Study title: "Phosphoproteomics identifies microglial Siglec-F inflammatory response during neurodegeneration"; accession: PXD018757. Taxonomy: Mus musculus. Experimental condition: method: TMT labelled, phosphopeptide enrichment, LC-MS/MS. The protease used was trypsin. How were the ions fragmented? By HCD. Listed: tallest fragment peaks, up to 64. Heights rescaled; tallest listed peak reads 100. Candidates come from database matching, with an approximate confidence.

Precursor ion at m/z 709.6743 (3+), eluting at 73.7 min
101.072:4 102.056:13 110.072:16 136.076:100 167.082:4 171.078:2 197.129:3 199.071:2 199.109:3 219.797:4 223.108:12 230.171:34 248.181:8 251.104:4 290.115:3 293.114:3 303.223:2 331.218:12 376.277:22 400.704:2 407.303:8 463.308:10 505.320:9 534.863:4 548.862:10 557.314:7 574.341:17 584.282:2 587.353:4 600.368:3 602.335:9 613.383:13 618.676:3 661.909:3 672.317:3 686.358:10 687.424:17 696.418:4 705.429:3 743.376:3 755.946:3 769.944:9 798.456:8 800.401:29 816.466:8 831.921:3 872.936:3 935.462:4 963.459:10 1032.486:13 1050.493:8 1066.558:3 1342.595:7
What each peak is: 102.056 imm(E), 136.076 imm(Y), 223.108 int YS-CO, 230.171 whole tag, 251.104 int YS, 293.114 int YE, 303.223 a1, 331.218 b1, 376.277 y1, 505.320 y2, 557.314 b3, 574.341 y3-H3PO4, 672.317 y3, 686.358 b4, 687.424 y4-H3PO4, 743.376 b5, 800.401 b6, 816.466 y5-H3PO4, 935.462 a7, 963.459 b7, 1032.486 b8-H2O, 1050.493 b8, 1066.558 y7-H3PO4, 1342.595 b10
Best candidate: (+229.16)-TPEEGGYSYEIS(+79.97)EK(+229.16) (confident)
PTMs: a TMT 6/10/11-plex tag on the N-terminus, phosphorylation on S12 and a TMT 6/10/11-plex tag on K14; Elemental formula: C85[13C]8H142N17[15N]2O35P; Cleavages seen: 11 of 13; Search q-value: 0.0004; Protein match: Microtubule-associated protein 1B (Map1b, P14873); Protein's organism: Mus musculus; Measured neutral mass: 2126.001 Da; Residues the ladder does not order: P2-E3, Y9-E10